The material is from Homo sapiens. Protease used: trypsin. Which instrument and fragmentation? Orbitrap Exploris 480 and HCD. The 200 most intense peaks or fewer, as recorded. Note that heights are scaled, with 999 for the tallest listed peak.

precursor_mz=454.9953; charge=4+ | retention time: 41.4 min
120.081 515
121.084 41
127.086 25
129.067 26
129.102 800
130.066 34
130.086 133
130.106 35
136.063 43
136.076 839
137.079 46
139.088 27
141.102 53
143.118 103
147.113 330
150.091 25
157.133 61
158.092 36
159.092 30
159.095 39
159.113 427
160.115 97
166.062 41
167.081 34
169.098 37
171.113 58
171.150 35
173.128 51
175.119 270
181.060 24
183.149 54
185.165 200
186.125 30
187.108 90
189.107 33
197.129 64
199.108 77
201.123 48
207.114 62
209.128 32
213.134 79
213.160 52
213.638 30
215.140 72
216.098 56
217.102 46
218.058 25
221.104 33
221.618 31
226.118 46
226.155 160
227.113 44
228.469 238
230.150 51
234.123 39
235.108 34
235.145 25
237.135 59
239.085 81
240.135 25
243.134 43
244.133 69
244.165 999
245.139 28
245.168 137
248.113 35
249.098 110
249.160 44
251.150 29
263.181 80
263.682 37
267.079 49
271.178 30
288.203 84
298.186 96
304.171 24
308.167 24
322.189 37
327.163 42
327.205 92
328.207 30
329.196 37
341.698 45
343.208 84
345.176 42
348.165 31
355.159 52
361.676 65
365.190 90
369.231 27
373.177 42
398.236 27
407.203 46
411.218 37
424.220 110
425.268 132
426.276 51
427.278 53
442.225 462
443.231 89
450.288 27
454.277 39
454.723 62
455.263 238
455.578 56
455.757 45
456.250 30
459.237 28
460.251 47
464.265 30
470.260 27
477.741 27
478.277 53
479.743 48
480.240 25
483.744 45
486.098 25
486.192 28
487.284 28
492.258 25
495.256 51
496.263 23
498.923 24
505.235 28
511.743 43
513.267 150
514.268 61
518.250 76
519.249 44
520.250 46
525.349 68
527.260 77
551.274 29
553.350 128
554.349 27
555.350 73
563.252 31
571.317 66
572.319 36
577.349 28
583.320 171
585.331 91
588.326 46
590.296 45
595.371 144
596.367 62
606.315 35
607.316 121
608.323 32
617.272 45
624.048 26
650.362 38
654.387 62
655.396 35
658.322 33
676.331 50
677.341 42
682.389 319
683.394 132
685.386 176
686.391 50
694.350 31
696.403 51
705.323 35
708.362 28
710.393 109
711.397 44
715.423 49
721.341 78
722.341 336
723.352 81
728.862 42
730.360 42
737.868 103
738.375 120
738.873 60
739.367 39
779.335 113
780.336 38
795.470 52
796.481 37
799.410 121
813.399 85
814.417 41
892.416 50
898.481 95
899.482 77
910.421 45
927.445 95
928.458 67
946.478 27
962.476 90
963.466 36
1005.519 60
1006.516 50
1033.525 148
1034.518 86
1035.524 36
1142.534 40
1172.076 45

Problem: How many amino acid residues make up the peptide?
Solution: A total of 16 residues.

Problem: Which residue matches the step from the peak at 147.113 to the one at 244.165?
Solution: The residue matching the gap of 97.052 is proline (P), residue mass 97.053.

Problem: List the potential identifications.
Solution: VSRPLELCYAPTKDPK
Confidence in the match: confident, 99%

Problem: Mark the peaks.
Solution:
* 147.113 = y1
* 244.165 = y2
* 487.284 = y4
* 685.386 = y6
* 460.251 = y8²⁺
* 492.258 = y13³⁺
* 187.108 = b2
* 343.208 = b3
* 553.350 = b5
* 682.389 = b6
* 341.698 = b6²⁺
* 795.470 = b7
* 398.236 = b7²⁺
* 898.481 = b8
* 129.102 = y1-H2O
* 130.086 = y1-NH3
* 226.155 = y2-H2O
* 470.260 = y4-NH3
* 235.145 = y4-H2O²⁺
* 169.098 = b2-H2O
* 606.315 = b11-H2O²⁺
* 159.113 = a2
* 525.349 = a5
* 327.205 = PTK internal
* 345.176 = TKD internal
* 454.277 = SRPL internal
* 136.076 = imm(Y)
* 130.106 = y1-H2O isotope
* 137.079 = imm(Y) isotope
* 160.115 = a2 isotope
* 245.168 = y2 isotope
* 328.207 = PTK internal isotope
* 554.349 = b5 isotope
* 683.394 = b6 isotope
* 686.391 = y6 isotope
* 796.481 = b7 isotope
* 899.482 = b8 isotope